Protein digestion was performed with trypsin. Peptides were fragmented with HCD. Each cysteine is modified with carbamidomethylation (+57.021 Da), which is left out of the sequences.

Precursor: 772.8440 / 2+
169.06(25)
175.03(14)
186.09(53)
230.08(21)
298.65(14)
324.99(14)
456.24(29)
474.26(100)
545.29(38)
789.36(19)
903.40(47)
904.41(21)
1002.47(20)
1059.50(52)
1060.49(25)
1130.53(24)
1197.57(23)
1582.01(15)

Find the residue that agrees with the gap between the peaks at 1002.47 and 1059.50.
Difference 57.03, in line with glycine (G) (residue mass 57.02).

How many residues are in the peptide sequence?
Length: 15 residues.

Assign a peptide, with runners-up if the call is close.
GQNDAGVNDEAPTEK [very strong]

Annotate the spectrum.
y4 at 474.26, y5 +A at 545.29, y7 +DE at 789.36, y8 +N at 903.40, y9 +V at 1002.47, y10 +G at 1059.50, y11 +A at 1130.53, b2 +GQ at 186.09, y4-H2O at 456.24, b2-NH3 at 169.06, int(ND) at 230.08